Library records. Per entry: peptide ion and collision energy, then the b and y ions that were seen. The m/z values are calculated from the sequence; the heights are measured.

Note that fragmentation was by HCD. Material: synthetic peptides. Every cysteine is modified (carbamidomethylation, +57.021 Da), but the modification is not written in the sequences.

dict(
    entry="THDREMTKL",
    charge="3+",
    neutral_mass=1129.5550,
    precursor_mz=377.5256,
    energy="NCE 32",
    mz=[132.102,239.114,255.625,260.197,320.146,354.141,385.666,436.190,446.731,500.237,510.242,515.261,639.284,770.325,871.373],
    ab=[100.0,73.0,7.7,23.4,30.7,9.6,68.3,9.0,21.7,12.3,16.0,10.8,26.7,51.0,11.5],
    label=["y1","b2","b4^2+","y2","b5^2+","b3","b6^2+","b7^2+","y7^2+","b8^2+","b4","y8^2+","b5","b6","b7"]
)

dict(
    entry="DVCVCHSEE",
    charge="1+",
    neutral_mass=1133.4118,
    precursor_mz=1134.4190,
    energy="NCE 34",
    mz=[148.060,215.103,364.135,375.133,474.202,501.194,634.232,661.225,760.293,771.291,858.323,920.324,987.366,1019.392],
    ab=[1.9,10.9,5.7,94.9,40.0,100.0,18.0,61.8,15.6,39.7,35.4,16.5,16.1,7.7],
    label=["y1","b2","y3","b3","b4","y4","b5","y5","y6","b6","b7","y7","b8","y8"]
)

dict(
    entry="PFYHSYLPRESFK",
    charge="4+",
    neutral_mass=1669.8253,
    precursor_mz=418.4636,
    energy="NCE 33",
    mz=[147.113,245.128,273.129,294.181,316.645,381.213,382.208,408.192,421.888,438.751,459.891,476.242,510.256,520.282,525.265,563.798,632.328,689.333,713.859,763.410,876.494,1039.557,1126.589],
    ab=[68.8,42.8,62.6,9.5,20.3,10.7,46.3,20.1,66.4,40.9,9.9,22.5,8.1,20.4,42.1,91.7,60.8,16.5,9.3,100.0,24.6,15.9,21.0],
    label=["y1","b2","b4^2+","y2","b5^2+","y3","y6^2+","b3","y10^3+","y7^2+","b11^3+","y11^3+","y4","y8^2+","y12^3+","y9^2+","y10^2+","b11^2+","y11^2+","y6","y7","y8","y9"]
)

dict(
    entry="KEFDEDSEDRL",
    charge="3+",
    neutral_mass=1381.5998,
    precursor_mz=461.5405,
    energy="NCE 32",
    mz=[132.102,258.145,288.203,310.156,403.230,405.213,426.175,520.240,532.273,619.305,649.283,734.332,764.310,851.342],
    ab=[5.5,11.1,25.4,12.6,100.0,16.7,3.5,60.7,77.2,81.6,27.3,26.9,27.7,4.1],
    label=["y1","b2","y2","y5^2+","y3","b3","b7^2+","b4","y4","y5","b5","y6","b6","b7"]
)

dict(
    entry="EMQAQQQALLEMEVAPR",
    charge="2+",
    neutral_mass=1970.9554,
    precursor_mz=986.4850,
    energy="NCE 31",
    mz=[175.119,272.172,343.209,389.149,442.277,460.186,571.320,588.245,702.360,831.403,944.487,1057.571,1128.608,1256.667,1384.725,1512.784,1583.821],
    ab=[23.2,46.3,68.0,41.5,27.1,12.6,29.5,15.4,62.6,61.6,100.0,80.4,100.0,81.0,82.0,37.3,29.8],
    label=["y1","y2","y3","b3","y4","b4","y5","b5","y6","y7","y8","y9","y10","y11","y12","y13","y14"]
)

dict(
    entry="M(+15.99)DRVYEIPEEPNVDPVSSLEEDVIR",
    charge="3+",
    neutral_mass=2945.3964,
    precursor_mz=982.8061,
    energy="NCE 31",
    mz=[175.119,288.203,387.271,502.298,622.330,631.341,760.384,810.345,834.926,873.468,923.429,960.500,1047.532,1146.600,1149.525,1243.653,1278.567,1358.680],
    ab=[23.3,5.9,13.5,4.8,14.3,10.5,16.6,46.1,12.6,12.0,78.2,18.5,40.9,10.6,14.5,100.0,43.9,48.3],
    label=["y1","y2","y3","y4","y11^2+","y5","y6","b6","y15^2+","y7","b7","y8","y9","y10","b9","y11","b10","y12"]
)

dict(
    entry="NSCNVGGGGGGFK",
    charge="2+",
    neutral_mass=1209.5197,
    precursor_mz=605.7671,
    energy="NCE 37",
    mz=[147.113,202.082,294.181,351.203,362.113,408.224,465.246,476.156,522.267,575.224,579.289,636.310,735.378,849.421,1009.452,1096.484],
    ab=[6.7,13.1,8.5,7.1,14.3,7.8,8.8,3.6,11.4,3.1,21.9,100.0,22.3,18.6,7.4,0.6],
    label=["y1","b2","y2","y3","b3","y4","y5","b4","y6","b5","y7","y8","y9","y10","y11","y12"]
)

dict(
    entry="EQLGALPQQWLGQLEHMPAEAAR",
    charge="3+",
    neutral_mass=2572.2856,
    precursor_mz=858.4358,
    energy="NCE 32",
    mz=[175.119,246.156,258.108,317.193,371.193,499.251,517.273,612.335,614.326,655.320,709.388,711.862,745.366,804.901,868.930,882.425,932.960,981.486,1011.468,1038.028,1073.547,1102.057,1124.552,1158.599,1252.610,1309.632,1321.690,1422.716,1608.795,1736.854],
    ab=[14.9,3.0,43.9,11.9,15.1,11.6,2.7,4.8,83.4,17.2,3.1,8.6,30.1,11.4,11.5,24.0,4.3,100.0,24.4,19.3,3.2,10.3,19.8,3.7,4.1,46.0,2.8,22.1,12.0,3.2],
    label=["y1","y2","b2","y3","b3","b5","y5","b6","y6","y12^2+","b7","y13^2+","y7","y14^2+","y15^2+","y8","y16^2+","y17^2+","y9","y18^2+","y19^2+","y20^2+","y10","y21^2+","y11","y12","b12","y13","y14","y15"]
)

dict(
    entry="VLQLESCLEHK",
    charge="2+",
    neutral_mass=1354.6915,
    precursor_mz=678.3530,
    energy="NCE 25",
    mz=[147.113,213.160,284.172,341.218,454.302,572.277,628.819,773.361,902.404,1015.488,1143.546],
    ab=[29.0,38.2,15.2,58.7,8.8,100.0,47.5,42.6,50.0,96.0,45.3],
    label=["y1","b2","y2","b3","b4","y9^2+","y10^2+","y6","y7","y8","y9"]
)